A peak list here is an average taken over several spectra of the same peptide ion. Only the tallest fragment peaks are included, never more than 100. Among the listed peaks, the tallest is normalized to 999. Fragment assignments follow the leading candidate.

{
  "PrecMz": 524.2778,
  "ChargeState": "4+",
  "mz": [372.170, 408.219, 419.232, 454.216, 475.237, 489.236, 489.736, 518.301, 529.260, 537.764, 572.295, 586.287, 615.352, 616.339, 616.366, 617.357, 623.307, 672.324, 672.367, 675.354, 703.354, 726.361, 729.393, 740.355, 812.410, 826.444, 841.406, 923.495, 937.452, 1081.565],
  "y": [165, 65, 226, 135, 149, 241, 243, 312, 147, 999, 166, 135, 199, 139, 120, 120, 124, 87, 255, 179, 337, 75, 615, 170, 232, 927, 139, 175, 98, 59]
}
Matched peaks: 372.17 is b3, 408.22 is internal PGGPV, 419.23 is y3, 518.30 is y4, 537.76 is b10 2+, 586.29 is b11 2+, 615.35 is y5, 616.37 is y5 isotope, 672.37 is y6, 729.39 is y7, 740.36 is b15 2+, 826.44 is y8, 923.50 is y9
Assignment: PHHGSHRPPAPPPGGPVFPR - 0.90
PTMs: none
Calculated mass: 2093.0820 Da
Cleavages seen: 9 of 19

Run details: organism=Zea mays. Method used for fragmentation: CID.